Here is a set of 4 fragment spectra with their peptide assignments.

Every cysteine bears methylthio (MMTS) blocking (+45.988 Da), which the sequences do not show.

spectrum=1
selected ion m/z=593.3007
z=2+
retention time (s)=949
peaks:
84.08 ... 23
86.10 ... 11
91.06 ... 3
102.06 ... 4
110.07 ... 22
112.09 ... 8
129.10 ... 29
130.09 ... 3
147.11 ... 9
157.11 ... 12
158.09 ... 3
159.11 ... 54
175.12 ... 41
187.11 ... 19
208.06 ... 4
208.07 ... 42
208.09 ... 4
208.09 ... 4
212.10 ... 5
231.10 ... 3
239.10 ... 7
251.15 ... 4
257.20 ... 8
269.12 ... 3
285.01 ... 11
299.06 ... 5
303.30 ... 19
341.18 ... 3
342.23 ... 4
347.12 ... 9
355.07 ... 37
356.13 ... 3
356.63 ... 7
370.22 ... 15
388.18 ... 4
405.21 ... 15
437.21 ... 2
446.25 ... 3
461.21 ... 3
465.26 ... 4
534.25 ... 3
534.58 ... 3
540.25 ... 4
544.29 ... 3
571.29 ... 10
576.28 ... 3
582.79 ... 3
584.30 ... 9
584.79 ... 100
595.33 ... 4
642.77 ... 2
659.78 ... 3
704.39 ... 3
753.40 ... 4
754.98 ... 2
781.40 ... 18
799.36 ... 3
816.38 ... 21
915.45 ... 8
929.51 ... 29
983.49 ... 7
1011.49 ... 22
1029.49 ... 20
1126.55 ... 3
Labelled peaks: {"Imm-E": 102.06, "Imm-R-17": 112.09, "y1-18": 157.11, "y1-17": 158.09, "y1": 175.12, "a3": 342.23, "b3": 370.22, "y3-17": 388.18, "y3": 405.21, "prec-18^2+": 584.30, "prec-17^2+": 584.79, "b5": 595.33, "a7": 753.40, "b7": 781.40, "y7-17": 799.36, "y7": 816.38, "y8": 915.45, "a9": 983.49, "b9": 1011.49, "y9": 1029.49}
Likeliest peptide: RNVPQGETER (confident, 99%)
Monoisotopic mass: 1184.5898 Da | Bonds covered: 6 of 9 | Neutral mass: 1184.587 Da

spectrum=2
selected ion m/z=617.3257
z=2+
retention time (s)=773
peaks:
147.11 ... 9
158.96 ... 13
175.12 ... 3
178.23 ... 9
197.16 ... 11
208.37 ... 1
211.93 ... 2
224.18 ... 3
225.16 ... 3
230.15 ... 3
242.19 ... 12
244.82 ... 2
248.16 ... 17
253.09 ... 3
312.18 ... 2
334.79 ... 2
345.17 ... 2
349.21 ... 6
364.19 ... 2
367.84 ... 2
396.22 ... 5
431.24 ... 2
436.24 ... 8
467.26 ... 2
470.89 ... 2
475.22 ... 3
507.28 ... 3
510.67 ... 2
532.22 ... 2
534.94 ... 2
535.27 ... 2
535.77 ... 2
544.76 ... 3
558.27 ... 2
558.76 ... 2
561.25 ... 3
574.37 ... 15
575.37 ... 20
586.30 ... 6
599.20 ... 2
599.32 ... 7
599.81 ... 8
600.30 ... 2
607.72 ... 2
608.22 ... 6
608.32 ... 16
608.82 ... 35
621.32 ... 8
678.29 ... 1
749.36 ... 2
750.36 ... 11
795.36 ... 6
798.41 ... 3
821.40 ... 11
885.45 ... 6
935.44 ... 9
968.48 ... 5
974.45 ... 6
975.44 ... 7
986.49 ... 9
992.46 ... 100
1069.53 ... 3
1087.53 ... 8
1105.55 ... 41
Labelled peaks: {"y1": 147.11, "b2-18": 224.18, "b2-17": 225.16, "y2-18": 230.15, "b2": 242.19, "y2": 248.16, "y3": 349.21, "b7^2+": 364.19, "b4-17": 396.22, "y4": 436.24, "b5-17": 467.26, "y5": 507.28, "b11-18^2+": 535.27, "b11-18^2+ isotope": 535.77, "y11-17^2+": 544.76, "prec-18^2+": 608.32, "prec-17^2+": 608.82, "y6": 621.32, "y7": 750.36, "b8": 798.41, "y8": 821.40, "b9": 885.45, "y9": 935.44, "b10-18": 968.48, "y10-18": 974.45, "y10-17": 975.44, "b10": 986.49, "y10": 992.46, "b11-18": 1069.53, "b11": 1087.53, "y11": 1105.55}
Likeliest peptide: KIGNAENASTTK (confident, 99%)
Monoisotopic mass: 1232.6361 Da | Bonds covered: 11 of 11 | Neutral mass: 1232.637 Da

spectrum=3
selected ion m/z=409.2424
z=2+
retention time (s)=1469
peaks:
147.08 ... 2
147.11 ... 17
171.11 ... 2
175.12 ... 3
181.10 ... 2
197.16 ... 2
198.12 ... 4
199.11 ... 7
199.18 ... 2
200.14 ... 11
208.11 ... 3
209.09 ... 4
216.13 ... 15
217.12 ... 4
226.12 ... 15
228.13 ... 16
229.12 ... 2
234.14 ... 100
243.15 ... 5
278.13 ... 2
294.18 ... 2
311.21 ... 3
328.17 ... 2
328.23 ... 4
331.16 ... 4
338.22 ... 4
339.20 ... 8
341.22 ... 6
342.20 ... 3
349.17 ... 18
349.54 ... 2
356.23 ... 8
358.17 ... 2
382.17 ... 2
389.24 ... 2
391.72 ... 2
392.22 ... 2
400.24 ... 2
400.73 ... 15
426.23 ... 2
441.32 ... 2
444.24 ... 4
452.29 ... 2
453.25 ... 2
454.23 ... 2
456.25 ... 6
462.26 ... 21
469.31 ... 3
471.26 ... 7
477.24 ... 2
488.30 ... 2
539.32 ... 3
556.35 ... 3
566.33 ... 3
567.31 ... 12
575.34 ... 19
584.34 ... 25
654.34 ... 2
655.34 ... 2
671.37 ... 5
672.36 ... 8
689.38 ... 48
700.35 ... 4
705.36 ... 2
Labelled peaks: {"y1": 147.11, "int NI-28": 200.14, "y2-18": 216.13, "y2-17": 217.12, "b2-17": 226.12, "int NI": 228.13, "int LD": 229.12, "y2": 234.14, "b2": 243.15, "a3": 328.23, "y3-18": 331.16, "b3-18": 338.22, "b3-17": 339.20, "int NIL": 341.22, "int ILD": 342.20, "y3": 349.17, "b3": 356.23, "prec-18^2+": 400.24, "prec-17^2+": 400.73, "a4": 441.32, "y4-18": 444.24, "b4-17": 452.29, "int NILD": 456.25, "y4": 462.26, "b4": 469.31, "a5": 556.35, "b5-18": 566.33, "b5-17": 567.31, "y5": 575.34, "b5": 584.34, "b6-17": 654.34, "b6": 671.37, "y6-17": 672.36, "y6": 689.38}
Likeliest peptide: KNILDSK (probable, 90%)
Monoisotopic mass: 816.4705 Da | Bonds covered: 6 of 6 | Neutral mass: 816.470 Da

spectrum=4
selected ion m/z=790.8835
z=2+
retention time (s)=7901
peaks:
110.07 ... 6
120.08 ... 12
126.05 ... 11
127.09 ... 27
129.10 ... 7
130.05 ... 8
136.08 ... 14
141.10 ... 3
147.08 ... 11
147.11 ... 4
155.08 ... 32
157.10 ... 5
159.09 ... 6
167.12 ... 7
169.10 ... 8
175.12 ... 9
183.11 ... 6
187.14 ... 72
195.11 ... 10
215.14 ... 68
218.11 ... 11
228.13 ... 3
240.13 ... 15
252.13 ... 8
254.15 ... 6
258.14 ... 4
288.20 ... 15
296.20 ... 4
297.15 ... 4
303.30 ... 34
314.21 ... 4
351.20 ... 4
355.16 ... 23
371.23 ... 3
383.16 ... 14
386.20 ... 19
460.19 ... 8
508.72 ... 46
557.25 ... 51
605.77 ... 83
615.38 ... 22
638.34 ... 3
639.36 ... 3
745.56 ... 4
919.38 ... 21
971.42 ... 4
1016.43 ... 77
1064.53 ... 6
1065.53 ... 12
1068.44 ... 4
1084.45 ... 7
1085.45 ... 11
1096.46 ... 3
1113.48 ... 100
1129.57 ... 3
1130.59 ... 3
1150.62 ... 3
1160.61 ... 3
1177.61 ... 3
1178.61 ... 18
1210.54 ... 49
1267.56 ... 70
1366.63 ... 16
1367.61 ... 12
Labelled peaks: {"Imm-F": 120.08, "int GP-28": 127.09, "int VG-28": 129.10, "Imm-Y": 136.08, "int GP": 155.08, "int VG": 157.10, "int PP-28": 167.12, "y1": 175.12, "a2": 187.14, "int PP": 195.11, "b2": 215.14, "int GPP": 252.13, "int VGP": 254.15, "b3-18": 296.20, "b3": 314.21, "int VGPP": 351.20, "b4": 371.23, "y7^2+": 460.19, "y8^2+": 508.72, "y9^2+": 557.25, "y10^2+": 605.77, "y7": 919.38, "y8": 1016.43, "y9-17": 1096.46, "y9": 1113.48, "y10": 1210.54, "y11": 1267.56, "y12": 1366.63}
Likeliest peptide: TLVGPPPPSYTCFR (confident, 99%)
Monoisotopic mass: 1579.7527 Da | Bonds covered: 7 of 13 | Neutral mass: 1579.752 Da

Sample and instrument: Origin (species): Mus musculus. The study asks how Fgf/Erk signalling inhibition in mouse trophoblast stem cells turns the repressor Erf into a partner of the NCoR1/2 co-repressor complex to drive differentiation. Flag-tagged Erf or Tbl1x was pulled down from nuclear extracts of PD0325901-treated cells and interactors were identified by mass spectrometry. These two runs are Tbl1x-3xFlag pull-downs after PD treatment. Anti-FLAG M2 co-immunoprecipitation from nuclear extracts of Tbl1x-3xFlag trophoblast stem cells; on-bead trypsin/LysC digestion; nano RSLC coupled to Orbitrap Fusion Lumos or Q Exactive HF. Proteins were subjected to digestion with trypsin. Fragmented by HCD.